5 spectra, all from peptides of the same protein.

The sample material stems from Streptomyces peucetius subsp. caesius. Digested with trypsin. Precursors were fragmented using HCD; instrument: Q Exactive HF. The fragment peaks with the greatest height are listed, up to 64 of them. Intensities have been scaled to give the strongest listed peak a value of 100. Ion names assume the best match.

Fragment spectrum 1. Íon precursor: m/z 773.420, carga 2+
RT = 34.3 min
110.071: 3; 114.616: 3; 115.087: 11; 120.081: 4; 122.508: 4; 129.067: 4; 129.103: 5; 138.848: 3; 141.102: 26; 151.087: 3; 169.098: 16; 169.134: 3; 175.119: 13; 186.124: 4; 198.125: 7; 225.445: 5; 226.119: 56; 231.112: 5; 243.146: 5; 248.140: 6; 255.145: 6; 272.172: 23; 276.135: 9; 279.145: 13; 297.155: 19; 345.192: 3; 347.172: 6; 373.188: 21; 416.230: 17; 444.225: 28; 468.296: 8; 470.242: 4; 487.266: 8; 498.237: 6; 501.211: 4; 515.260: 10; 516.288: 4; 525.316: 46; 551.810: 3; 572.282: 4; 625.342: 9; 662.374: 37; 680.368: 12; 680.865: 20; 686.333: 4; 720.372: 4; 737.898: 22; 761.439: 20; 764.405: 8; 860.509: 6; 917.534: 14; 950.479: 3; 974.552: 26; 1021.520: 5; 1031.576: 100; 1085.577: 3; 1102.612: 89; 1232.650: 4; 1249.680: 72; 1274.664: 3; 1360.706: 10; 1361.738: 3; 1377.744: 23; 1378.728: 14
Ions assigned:
y11 1031.576
y12 1102.612
y13 1249.680
PQ internal 226.119
y5 525.316
y6 662.374
b4 444.225
a2 141.102
y10 974.552
y2 272.172
y14 1377.744
y15(2+) 737.898
PQF internal 373.188
y7 761.439
y14-17(2+) 680.865
b3 297.155
a4 416.230
b2 169.098
y9 917.534
b3-18 279.145
y1 175.119
y14-17 1360.706
b5 515.260
QF internal 276.135
y13(2+) 625.342
y4 468.296
a5 487.266
p-18(2+) 764.405
PQ-28 internal 198.125
QF-28 internal 248.140
QFA internal 347.172
y8 860.509
b5-17 498.237
y2-17 255.145
b11 1021.520
imm. F 120.081
AG internal 129.067
b8 686.333
b6 572.282
y11(2+) 516.288
y13-17 1232.650
y12(2+) 551.810
y12-17 1085.577
imm. H 110.071
b2-18 151.087
b14 1274.664
Likeliest peptide: APQFAGGGVVHGPVPR
Confidence in the match: very strong, 99%

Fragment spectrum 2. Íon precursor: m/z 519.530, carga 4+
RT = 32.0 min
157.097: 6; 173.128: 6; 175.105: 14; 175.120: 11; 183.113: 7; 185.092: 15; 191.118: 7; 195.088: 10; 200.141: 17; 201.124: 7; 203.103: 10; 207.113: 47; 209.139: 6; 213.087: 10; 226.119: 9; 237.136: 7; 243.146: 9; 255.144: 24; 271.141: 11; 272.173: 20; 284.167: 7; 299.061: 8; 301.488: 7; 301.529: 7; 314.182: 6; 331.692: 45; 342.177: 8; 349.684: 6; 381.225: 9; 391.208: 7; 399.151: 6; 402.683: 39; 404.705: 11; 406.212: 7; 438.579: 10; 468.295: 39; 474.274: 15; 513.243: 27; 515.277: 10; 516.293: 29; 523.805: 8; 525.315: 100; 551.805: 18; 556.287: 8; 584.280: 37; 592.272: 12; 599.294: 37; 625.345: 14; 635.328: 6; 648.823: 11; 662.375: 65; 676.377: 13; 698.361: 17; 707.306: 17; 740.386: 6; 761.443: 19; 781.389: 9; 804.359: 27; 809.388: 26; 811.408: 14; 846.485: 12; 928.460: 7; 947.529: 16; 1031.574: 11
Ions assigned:
y5 525.315
y6 662.375
y6(2+) 331.692
y4 468.295
b6-17 584.280
b13-18(2+) 599.294
y11(2+) 516.293
b5-17 513.243
b8-17 809.388
y2-17 255.144
y2 272.173
y7 761.443
b7 698.361
y13(2+) 625.345
b8-18(2+) 404.705
b14-18(2+) 648.823
y1 175.120
GGGV internal 271.141
y11 1031.574
HG internal 195.088
p-17(4+) 515.277
y7(2+) 381.225
PQ internal 226.119
VH internal 237.136
VHGP internal 391.208
VH-28 internal 209.139
b7(2+) 349.684
GV internal 157.097
Likeliest peptide: QGSTRAPQFAGGGVVHGPVPR
Confidence in the match: very strong, 99%

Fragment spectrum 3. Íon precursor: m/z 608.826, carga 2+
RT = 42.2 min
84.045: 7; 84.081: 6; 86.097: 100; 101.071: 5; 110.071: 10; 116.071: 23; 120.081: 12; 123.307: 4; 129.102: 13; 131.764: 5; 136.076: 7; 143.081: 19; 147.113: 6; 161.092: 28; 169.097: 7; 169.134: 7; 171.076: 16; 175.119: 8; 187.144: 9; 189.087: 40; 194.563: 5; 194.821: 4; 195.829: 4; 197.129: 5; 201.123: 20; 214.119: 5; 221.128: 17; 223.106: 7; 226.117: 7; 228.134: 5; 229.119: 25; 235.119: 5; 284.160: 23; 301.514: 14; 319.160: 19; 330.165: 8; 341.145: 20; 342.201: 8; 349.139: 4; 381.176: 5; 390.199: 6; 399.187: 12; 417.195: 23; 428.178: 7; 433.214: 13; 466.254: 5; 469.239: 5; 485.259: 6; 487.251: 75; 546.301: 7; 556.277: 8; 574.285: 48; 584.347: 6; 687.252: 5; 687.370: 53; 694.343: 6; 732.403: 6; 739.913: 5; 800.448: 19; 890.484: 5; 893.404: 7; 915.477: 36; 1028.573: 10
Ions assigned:
imm. L/I 86.097
y5 487.251
y7 687.370
y6 574.285
b2 189.087
y9 915.477
a2 161.092
ID internal 229.119
b3-18 284.160
b4 417.195
LS internal 201.123
PAGD internal 341.145
y8 800.448
y3 319.160
b2-18 171.076
y1-18 129.102
b4-18 399.187
y10 1028.573
y6-18 556.277
TID internal 330.165
IDI internal 342.201
PAG internal 226.117
PA internal 169.097
y4 390.199
y1 147.113
imm. K-17 84.081
y5-18 469.239
Likeliest peptide: STIDILSPAGDK
Confidence in the match: very strong, 99%

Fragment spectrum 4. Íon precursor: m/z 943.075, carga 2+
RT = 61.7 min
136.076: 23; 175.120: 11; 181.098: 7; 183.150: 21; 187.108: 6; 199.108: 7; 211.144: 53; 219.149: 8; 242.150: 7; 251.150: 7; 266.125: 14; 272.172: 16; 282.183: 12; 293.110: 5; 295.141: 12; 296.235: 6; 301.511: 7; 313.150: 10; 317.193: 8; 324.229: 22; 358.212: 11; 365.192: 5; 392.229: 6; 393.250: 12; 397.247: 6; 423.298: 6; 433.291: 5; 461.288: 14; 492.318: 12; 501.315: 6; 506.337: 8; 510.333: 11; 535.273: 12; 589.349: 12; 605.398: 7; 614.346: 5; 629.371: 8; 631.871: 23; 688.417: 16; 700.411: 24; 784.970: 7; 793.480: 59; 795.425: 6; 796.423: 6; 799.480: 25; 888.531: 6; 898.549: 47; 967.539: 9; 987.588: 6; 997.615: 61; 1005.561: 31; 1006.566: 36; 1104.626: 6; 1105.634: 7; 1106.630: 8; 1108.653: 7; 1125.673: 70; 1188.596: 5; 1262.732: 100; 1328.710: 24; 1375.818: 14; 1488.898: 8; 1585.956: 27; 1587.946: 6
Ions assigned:
y12 1262.732
y11 1125.673
y10 997.615
y15(2+) 793.480
IP internal 211.144
y9 898.549
y15 1585.956
y8 799.480
y7 700.411
y12(2+) 631.871
IPL internal 324.229
IP-28 internal 183.150
y13(2+) 688.417
HQ internal 266.125
y13 1375.818
PLIH internal 461.288
b3-18 282.183
b5-18 492.318
PLIHQ internal 589.349
y1 175.120
b5 510.333
y6 629.371
y14 1488.898
y3 317.193
b6-18 605.398
IH internal 251.150
y11-17 1108.653
QL internal 242.150
b8 888.531
b2 187.108
y5 501.315
b4 397.247
HQV internal 365.192
Likeliest peptide: VSIPLIHQVVVAQLAAAR
Confidence in the match: very strong, 99%
Likely interfering peptide: STGGSKPATLETGYEIQVPLFITTGEK (3+), giving y5 535.273, y7 795.425, y9 1005.561, y10 1104.626

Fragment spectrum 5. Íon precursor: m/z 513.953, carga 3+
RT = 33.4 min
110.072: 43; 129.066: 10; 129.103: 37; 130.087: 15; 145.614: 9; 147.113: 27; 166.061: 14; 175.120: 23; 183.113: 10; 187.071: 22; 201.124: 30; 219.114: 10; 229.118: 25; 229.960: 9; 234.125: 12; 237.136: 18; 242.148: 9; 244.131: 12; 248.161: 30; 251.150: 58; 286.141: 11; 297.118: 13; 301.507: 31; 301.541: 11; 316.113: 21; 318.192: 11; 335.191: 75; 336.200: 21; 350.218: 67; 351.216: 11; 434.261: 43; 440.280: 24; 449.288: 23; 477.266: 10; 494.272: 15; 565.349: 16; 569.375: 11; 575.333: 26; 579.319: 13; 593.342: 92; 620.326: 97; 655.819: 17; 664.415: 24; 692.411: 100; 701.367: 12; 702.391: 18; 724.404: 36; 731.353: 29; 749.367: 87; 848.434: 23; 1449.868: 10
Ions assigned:
b7 692.411
y6 620.326
b6 593.342
y7 749.367
y3 335.191
b3 350.218
b2 251.150
imm. H 110.072
y4 434.261
y1-18 129.103
VE-28 internal 201.124
y2 248.161
y7-18 731.353
y1 147.113
b6-18 575.333
VE internal 229.118
a7 664.415
b4 449.288
y8 848.434
EG internal 187.071
HVV internal 336.200
EGE internal 316.113
HV internal 237.136
a6 565.349
y1-17 130.087
VSG internal 244.131
VEG internal 286.141
Likeliest peptide: IHVVSGVVEGEVSTK
Confidence in the match: very strong, 99%

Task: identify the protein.
Large ribosomal subunit protein uL4 (rplD, A0ABY6IA68).

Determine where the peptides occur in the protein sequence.
STIDILSPAGDK (2-13), VSIPLIHQVVVAQLAAAR (28-45), QGSTRAPQFAGGGVVHGPVPR (75-95), APQFAGGGVVHGPVPR (80-95), IHVVSGVVEGEVSTK (123-137).

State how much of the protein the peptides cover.
That is 66 of 216 residues, so 31%.